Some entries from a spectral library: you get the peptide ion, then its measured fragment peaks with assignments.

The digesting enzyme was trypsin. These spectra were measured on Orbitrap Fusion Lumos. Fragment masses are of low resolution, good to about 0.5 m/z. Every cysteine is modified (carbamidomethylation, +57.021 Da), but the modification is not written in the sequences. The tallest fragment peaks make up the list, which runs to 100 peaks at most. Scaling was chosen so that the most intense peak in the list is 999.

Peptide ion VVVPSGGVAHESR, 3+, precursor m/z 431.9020
157.15	32	y1-H2O
169.11	19	?
171.09	217	a2
175.13	25	y1
185.21	37	?
187.14	14	?
197.24	12	?
199.10	285	b2
205.23	14	?
242.24	15	?
246.15	30	?
253.18	19	?
258.51	15	?
262.13	95	y2
264.61	27	?
272.24	13	?
274.17	12	?
298.18	30	b3
299.21	63	?
300.35	41	?
314.03	23	?
315.02	16	?
318.30	15	?
323.24	168	?
326.98	22	?
332.94	201	y10(3+)
338.11	12	?
340.25	12	?
342.21	14	?
354.54	15	?
358.10	13	?
360.16	14	?
370.27	36	?
372.26	21	?
378.35	34	?
380.74	17	?
383.34	14	?
386.90	20	?
391.23	52	y3
398.20	33	?
399.07	12	?
406.83	137	y8(2+)
409.22	35	?
414.18	18	?
415.27	24	?
419.23	12	?
420.26	22	?
422.53	32	?
423.34	18	?
424.80	14	?
427.15	12	?
441.46	48	?
446.32	33	?
450.33	349	y9(2+)
455.69	46	?
469.21	61	?
480.88	30	?
489.63	80	?
490.24	17	?
498.93	999	y10(2+)
521.38	26	b6-H2O
528.35	141	y4
529.23	19	y4 M+1
530.56	22	?
539.44	37	?
543.50	34	?
548.16	143	y11(2+)
548.85	45	?
578.17	14	?
582.27	21	y5-NH3
589.43	25	?
590.36	15	?
599.29	267	y5
606.34	23	?
622.48	20	?
629.36	124	?
638.39	21	?
655.38	17	?
674.32	13	?
687.39	14	?
698.40	50	y6
703.46	17	?
705.45	19	?
735.36	32	?
743.30	26	?
744.57	13	?
755.42	45	y7
760.79	14	?
770.77	20	?
790.48	12	?
795.48	19	?
812.43	300	y8
813.55	40	y8 M+1
839.43	20	?
881.50	51	y9-H2O
891.56	23	?
899.43	599	y9
909.51	38	?
979.48	14	?
996.54	102	y10
Reliability: 99%

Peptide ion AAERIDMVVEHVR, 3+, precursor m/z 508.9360
175.08	69	y1
185.18	246	?
187.10	63	?
201.25	40	?
206.30	38	?
212.13	150	?
213.20	91	?
229.14	43	?
258.19	65	?
261.67	42	?
270.39	65	?
274.26	50	y2
283.26	47	?
307.87	38	?
320.34	224	?
325.25	136	?
328.33	163	?
339.62	48	?
348.22	40	?
354.49	43	?
356.21	49	?
357.36	121	?
362.25	41	?
366.27	38	?
369.65	42	?
379.15	40	?
380.31	88	?
394.35	61	?
396.24	84	?
398.14	51	?
399.16	120	?
411.30	239	y3
428.32	256	b4
429.53	76	?
430.74	42	?
444.22	40	?
465.44	39	?
468.30	63	?
481.46	49	?
485.88	39	?
487.45	42	?
493.16	57	?
494.34	114	?
502.31	46	?
511.22	167	?
514.29	51	?
522.30	99	y4-H2O
530.80	44	?
535.35	42	?
537.39	52	?
540.34	792	y4
545.03	53	?
554.39	250	?
557.19	154	?
563.06	905	?
568.30	40	?
570.32	87	?
582.32	119	?
584.62	41	?
585.46	56	?
589.93	55	?
592.40	45	?
598.53	92	?
602.45	85	?
610.33	432	?
614.34	437	?
622.52	60	?
624.28	44	?
626.40	73	b11(2+)
639.37	876	y5
649.55	61	?
656.37	598	b6
683.34	81	?
685.36	184	?
686.59	51	?
692.11	273	y11(2+)
697.47	66	?
705.79	72	?
711.40	56	?
718.82	59	?
723.46	161	?
727.61	351	y12(2+)
729.35	997	?
738.49	160	y6
756.49	89	?
759.41	56	?
774.72	44	?
782.42	70	?
787.37	999	b7
800.39	807	?
830.96	41	?
858.47	97	?
869.70	78	?
886.51	721	b8
913.56	187	?
985.59	144	b9
986.68	48	b9 M+1
1027.64	149	?
1114.63	89	b10
1124.73	127	?
Reliability: 99%

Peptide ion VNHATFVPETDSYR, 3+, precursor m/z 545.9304
175.14	20	y1
199.17	55	?
219.25	78	?
227.19	67	?
247.23	41	?
292.20	17	?
299.22	26	?
312.45	34	?
321.62	49	?
323.16	20	?
327.23	18	?
328.23	25	?
333.28	84	b3-H2O
351.27	57	b3
353.86	19	?
371.37	65	?
381.35	48	?
390.31	25	?
399.26	17	?
402.30	17	?
405.32	20	?
422.42	78	b4
425.36	275	?
434.34	635	?
443.33	23	?
457.31	17	?
479.41	20	?
483.80	19	?
487.63	16	?
489.23	16	?
495.29	35	?
496.48	17	?
500.38	18	?
505.36	62	b5-H2O
506.34	18	b5-H2O M+1
512.38	17	?
523.36	112	b5
525.57	30	?
527.44	28	?
530.17	20	?
533.43	32	?
536.52	43	?
540.33	130	y4
553.33	139	?
554.48	44	?
556.30	25	?
560.33	39	?
569.41	21	?
571.33	43	?
577.33	21	?
581.32	20	?
598.36	35	?
601.49	28	?
602.43	18	?
604.40	20	?
607.45	20	?
611.48	25	?
622.35	31	?
624.39	52	?
626.36	37	?
631.31	22	?
635.43	48	?
640.46	32	?
641.35	511	y5
646.39	20	?
652.39	264	b6-H2O
653.28	47	b6-H2O M+1
658.33	20	?
662.34	18	?
664.40	46	?
665.45	20	?
670.41	458	b6
674.35	17	?
681.37	151	?
687.47	21	?
697.34	25	?
700.45	35	?
708.37	17	?
724.48	33	?
731.47	18	?
734.41	37	?
736.43	18	?
741.46	60	?
752.38	150	y6-H2O
753.46	20	?
761.40	110	?
764.38	35	?
769.44	220	b7
770.36	450	y6
827.44	25	?
831.46	34	?
844.41	441	?
849.43	85	y7-H2O or b8-NH3
850.36	18	?
861.52	21	?
867.43	999	y7
882.52	17	?
890.49	26	?
948.45	19	?
991.53	94	?
Reliability: 99%